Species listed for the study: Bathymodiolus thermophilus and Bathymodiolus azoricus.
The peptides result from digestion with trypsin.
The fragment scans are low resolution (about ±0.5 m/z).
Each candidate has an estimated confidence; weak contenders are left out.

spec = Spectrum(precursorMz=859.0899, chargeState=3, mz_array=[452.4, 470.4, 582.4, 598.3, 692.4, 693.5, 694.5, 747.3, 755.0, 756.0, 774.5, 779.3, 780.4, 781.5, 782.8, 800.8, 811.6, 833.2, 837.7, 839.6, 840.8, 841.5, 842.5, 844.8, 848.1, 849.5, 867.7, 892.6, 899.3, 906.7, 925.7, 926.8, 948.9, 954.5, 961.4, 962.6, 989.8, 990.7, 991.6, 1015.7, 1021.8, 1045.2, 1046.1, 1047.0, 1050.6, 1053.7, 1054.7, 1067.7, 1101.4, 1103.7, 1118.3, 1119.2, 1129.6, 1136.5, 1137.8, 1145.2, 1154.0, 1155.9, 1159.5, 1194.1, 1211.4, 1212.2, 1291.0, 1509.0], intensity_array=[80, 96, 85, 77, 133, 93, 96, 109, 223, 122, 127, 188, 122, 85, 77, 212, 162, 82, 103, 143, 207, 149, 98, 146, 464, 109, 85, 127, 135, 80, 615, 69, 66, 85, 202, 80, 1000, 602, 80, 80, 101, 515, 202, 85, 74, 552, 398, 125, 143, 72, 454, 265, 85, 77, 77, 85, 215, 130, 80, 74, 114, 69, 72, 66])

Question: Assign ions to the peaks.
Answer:
452.4	b(5)-H2O
470.4	b(5)
598.3	b(6)
692.4	y(6)
755.0	y(13)++
779.3	y(7)
780.4	y(7) isotope
811.6	y(14)++
841.5	b(9)
892.6	y(8)
899.3	b(17)++
925.7	y(16)++
954.5	b(10)
961.4	y(17)++
989.8	y(18)++
1050.6	b(11)-NH3
1053.7	y(19)++
1118.3	y(20)++
1154.0	y(21)++
1211.4	y(22)++
1509.0	y(13)

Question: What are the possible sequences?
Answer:
1. GPDAEQGADLIFFQGHISPGIYSR, 0.99

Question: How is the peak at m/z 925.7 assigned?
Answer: The identity of the m/z 925.7 peak is y(16)++: the last 16 residues (DLIFFQGHISPGIYSR), charge 2+.